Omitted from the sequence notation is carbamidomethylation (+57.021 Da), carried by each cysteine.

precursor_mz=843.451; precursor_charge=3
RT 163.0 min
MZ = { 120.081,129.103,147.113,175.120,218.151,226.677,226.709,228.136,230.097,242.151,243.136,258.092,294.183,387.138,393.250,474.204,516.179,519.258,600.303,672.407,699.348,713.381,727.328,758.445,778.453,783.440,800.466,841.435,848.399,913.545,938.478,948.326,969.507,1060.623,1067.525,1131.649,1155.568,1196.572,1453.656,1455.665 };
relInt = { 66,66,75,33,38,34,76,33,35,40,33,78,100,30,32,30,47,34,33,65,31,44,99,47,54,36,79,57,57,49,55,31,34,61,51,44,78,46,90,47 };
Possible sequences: {"KGAIDDLQQGELEAFIQNLNLAK": 0.99}
Modifications: none
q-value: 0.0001
Protein match: CCAAT/enhancer-binding protein zeta (CEBPZ, Q03701)
Position in protein: 73-95
Organism: Homo sapiens
Order taken from the database: K1-D5, G10-E11, L12-E13, N18-L21
Explained peaks: b3-H2O++ at 120.08; y1-H2O at 129.10; y1 at 147.11; y2 at 218.15; int GAI at 242.15; b5++ at 243.14; b6 at 600.30; y6 at 672.41; b13++ at 699.35; b7 at 713.38; y7-NH3 at 783.44; y7 at 800.47; b8 at 841.44; y8 at 913.55; b9 at 969.51; y9 at 1060.62; y10 at 1131.65; b11 at 1155.57
Likely also present: VADGMVFGALLPCEECSGQLVFK (3+), giving y2 at 294.18; y3 at 393.25; b5 at 474.20; y7 at 778.45; b9 at 848.40; y8 at 938.48; y9 at 1067.53; y10 at 1196.57; y12 at 1453.66

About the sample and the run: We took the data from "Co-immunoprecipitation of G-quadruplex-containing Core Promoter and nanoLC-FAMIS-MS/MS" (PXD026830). Derived from Homo sapiens. The sample: strain: HEK293T; material: nuclear extract; extract: pull-down with biotinylated G4-containing core promoter DNA; treatment: vehicle (DMSO). For digestion, trypsin was used. Note that the data were acquired on Orbitrap Exploris 480 with HCD fragmentation.